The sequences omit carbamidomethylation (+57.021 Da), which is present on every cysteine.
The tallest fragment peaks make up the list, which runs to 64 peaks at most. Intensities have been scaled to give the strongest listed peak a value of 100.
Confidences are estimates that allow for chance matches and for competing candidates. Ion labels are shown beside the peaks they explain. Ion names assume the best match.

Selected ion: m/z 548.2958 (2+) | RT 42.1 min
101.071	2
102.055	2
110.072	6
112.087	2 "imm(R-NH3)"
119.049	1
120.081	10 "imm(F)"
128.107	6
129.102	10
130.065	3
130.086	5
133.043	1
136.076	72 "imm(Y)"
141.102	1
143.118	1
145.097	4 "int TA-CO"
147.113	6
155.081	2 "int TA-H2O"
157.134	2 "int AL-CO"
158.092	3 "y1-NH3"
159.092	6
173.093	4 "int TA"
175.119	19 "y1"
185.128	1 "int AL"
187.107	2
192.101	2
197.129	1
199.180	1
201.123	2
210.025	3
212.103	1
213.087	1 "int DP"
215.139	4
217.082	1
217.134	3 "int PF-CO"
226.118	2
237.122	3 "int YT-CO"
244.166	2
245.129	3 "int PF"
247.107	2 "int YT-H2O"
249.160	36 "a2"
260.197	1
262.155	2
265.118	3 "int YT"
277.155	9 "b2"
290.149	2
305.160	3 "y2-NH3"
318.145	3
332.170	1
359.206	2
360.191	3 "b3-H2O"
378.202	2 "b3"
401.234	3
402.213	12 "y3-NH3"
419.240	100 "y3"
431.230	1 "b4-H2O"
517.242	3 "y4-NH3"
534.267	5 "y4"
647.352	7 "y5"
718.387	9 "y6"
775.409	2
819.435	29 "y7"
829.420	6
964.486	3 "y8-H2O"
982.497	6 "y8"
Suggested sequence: IYTALDPFR, 99%
Modified residues: none; Chemical formula: C52H78N12O14; Calculated mass: 1094.5760 Da; Bond coverage: 7 of 8; Organism: Homo sapiens; Measured neutral mass: 1094.577 Da

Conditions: The sample analysed here came from Homo sapiens. The sample: material: ejaculated spermatozoa. For digestion, trypsin was used. The fragmentation method was HCD.